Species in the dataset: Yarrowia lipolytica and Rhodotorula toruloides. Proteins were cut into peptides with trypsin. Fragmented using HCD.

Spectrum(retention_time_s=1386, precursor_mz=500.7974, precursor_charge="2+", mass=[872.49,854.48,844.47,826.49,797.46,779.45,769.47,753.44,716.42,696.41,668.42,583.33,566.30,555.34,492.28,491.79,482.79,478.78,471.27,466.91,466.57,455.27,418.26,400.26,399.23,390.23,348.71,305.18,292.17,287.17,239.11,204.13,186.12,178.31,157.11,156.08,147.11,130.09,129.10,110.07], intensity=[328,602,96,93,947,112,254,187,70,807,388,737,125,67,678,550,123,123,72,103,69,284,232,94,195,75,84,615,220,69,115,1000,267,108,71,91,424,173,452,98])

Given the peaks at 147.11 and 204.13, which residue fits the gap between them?
The interval measures 57.02 and matches glycine (G), residue mass 57.02.

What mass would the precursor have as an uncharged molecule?
Result 999.580 Da; calc: (m/z − 1.00728) × 2.

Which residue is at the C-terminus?
Lysine, K.

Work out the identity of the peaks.
147.11 y1, 204.13 y2, 305.18 y3, 418.26 y4, 716.42 y7, 455.27 b4, 583.33 b5, 292.17 b5++, 696.41 b6, 348.71 b6++, 797.46 b7, 399.23 b7++, 854.48 b8, 129.10 y1-H2O, 130.09 y1-NH3, 186.12 y2-H2O, 287.17 y3-H2O, 566.30 b5-NH3, 779.45 b7-H2O, 390.23 b7-H2O++, 555.34 a5, 668.42 a6, 769.47 a7, 826.49 a8, 491.79 prec-H2O++, 492.28 prec-NH3++

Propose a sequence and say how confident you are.
#1 RQGLQLTGK	0.99

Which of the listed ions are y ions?
y1, y2, y3, y4 and y7.

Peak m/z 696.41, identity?
Ion b6 is the peak at m/z 696.41: the first 6 residues (RQGLQL), charge 1+.

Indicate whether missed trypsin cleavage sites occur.
The enzyme failed to cut after R1, giving a count of 1.

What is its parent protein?
alpha,alpha-trehalose-phosphate synthase (UDP-forming) (Rt10032_c25g6769, A0A511KQV8, Rhodotorula toruloides), residues 568 to 576 (not unique: other genes encoding it, 4).